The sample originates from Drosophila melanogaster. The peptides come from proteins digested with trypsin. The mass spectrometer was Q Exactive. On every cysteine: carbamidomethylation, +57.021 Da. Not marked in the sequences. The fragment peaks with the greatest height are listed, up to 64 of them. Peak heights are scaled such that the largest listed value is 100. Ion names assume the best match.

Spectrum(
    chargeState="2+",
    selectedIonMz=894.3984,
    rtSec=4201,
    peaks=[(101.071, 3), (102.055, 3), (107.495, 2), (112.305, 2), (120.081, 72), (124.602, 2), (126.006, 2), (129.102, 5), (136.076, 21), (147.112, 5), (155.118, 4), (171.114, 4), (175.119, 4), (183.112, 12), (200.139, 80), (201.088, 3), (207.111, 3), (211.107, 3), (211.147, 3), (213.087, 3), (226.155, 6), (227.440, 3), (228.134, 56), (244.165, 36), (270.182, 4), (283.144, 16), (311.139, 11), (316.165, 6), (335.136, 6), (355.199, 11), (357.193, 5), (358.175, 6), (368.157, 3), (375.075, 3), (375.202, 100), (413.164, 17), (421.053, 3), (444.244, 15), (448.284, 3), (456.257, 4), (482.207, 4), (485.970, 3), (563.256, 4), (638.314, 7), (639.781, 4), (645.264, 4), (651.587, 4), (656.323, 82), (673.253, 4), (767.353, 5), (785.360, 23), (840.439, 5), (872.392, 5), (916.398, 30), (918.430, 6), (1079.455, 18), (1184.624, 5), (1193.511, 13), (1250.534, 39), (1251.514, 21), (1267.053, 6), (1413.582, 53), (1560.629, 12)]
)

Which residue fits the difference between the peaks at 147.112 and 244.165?
Between the peaks lies a gap of 97.053, matching proline (P), for which the residue mass is 97.053.

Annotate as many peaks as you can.
147.112 [y1 +K], 244.165 [y2 +P], 444.244 [y4 +AE], 656.323 [y6 +PD], 785.360 [y7 +E], 916.398 [y8 +M], 1193.511 [y10 +NY], 1250.534 [y11 +G], 228.134 [b2 +NL], 375.202 [b3 +F], 872.392 [b7], 129.102 [y1-H2O], 226.155 [y2-H2O], 355.199 [y3-H2O], 638.314 [y6-H2O], 767.353 [y7-H2O], 211.107 [b2-NH3], 357.193 [b3-H2O], 358.175 [b3-NH3], 200.139 [a2], 201.088 [internal AE], 213.087 [internal PD], 283.144 [internal FY-CO], 311.139 [internal FY], 335.136 [internal YGN], 368.157 [internal FYG], 413.164 [internal EPDA], 102.055 [immonium E], 120.081 [immonium F], 136.076 [immonium Y]

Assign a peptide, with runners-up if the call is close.
NLFYGNYMEPDAEPK
Assignment confidence: 99%
Runners-up: n/a

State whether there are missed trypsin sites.
Zero.